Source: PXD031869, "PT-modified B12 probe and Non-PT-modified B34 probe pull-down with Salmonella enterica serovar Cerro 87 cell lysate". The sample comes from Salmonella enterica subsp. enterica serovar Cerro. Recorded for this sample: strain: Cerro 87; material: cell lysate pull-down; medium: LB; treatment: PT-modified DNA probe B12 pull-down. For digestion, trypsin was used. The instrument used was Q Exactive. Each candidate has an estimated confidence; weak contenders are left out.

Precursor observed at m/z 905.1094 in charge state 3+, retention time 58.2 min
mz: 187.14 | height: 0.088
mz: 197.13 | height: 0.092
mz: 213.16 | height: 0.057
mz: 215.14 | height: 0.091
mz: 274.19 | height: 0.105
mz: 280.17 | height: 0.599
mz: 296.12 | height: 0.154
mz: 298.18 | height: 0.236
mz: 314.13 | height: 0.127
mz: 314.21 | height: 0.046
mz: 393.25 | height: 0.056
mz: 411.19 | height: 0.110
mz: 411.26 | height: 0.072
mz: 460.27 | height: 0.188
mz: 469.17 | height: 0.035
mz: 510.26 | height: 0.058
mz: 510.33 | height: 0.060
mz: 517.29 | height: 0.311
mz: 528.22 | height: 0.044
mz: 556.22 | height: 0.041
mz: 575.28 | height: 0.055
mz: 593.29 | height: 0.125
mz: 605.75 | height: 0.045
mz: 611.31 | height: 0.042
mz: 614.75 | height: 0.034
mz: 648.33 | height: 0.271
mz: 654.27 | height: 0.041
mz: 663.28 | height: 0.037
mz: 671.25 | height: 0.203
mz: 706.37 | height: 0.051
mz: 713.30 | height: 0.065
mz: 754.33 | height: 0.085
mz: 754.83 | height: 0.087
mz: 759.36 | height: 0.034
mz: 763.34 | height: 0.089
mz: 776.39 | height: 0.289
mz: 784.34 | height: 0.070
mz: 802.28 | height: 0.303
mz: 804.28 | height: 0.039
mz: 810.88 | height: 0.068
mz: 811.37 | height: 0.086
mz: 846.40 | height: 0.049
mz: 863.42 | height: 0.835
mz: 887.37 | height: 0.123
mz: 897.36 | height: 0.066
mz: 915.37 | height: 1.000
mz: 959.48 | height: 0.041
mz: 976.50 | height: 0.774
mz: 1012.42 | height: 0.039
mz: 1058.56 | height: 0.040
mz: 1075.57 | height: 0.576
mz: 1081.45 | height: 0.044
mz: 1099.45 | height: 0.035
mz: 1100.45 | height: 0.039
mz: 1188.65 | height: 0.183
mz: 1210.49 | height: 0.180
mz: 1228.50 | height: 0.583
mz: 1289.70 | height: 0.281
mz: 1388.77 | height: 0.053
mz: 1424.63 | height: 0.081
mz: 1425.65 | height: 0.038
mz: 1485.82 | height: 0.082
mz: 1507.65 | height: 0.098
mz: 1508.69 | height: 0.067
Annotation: 274.19 y2, 460.27 y3, 517.29 y4, 648.33 y5, 776.39 y6, 863.42 y7, 976.50 y8, 1075.57 y9, 1188.65 y10, 1289.70 y11, 1388.77 y12, 1485.82 y13, 556.22 b5, 671.25 b6, 802.28 b7, 915.37 b8, 1012.42 b9, 1099.45 b10, 1228.50 b11, 614.75 b11^2, 663.28 b12^2, 1424.63 b13, 763.34 b14^2, 759.36 y6-NH3, 959.48 y8-NH3, 897.36 b8-H2O, 1081.45 b10-H2O, 1210.49 b11-H2O, 605.75 b11-H2O^2, 654.27 b12-H2O^2, 1507.65 b14-H2O, 754.33 b14-H2O^2, 810.88 b15-H2O^2, 528.22 a5, 887.37 a8, 187.14 internal TI-CO, 197.13 internal PV, 213.16 internal IV, 215.14 internal TI, 280.17 internal LPS-H2O, 296.12 internal PSE-H2O, 298.18 internal LPS, 314.13 internal PSE, 314.21 internal VTI, 411.19 internal PSEP, 411.26 internal PVTI, 469.17 internal SEHD, 510.26 internal PSEPV, 510.33 internal PVTIV, 611.31 internal PSEPVT, 754.83 b14-H2O^2 isotope, 811.37 b15-H2O^2 isotope, 1100.45 b10 isotope
Best match: AMSEHDMLPSEPVTIVLSQMGWVR
Confidence in the match: 0.99
PTMs: none
Chemical formula: C118H189N31O36S3
Theoretical neutral mass: 2712.3074 Da
Share of listed intensity explained: 93%
Cleavages seen: 18 of 23
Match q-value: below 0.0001
Observed mass: 2712.306 Da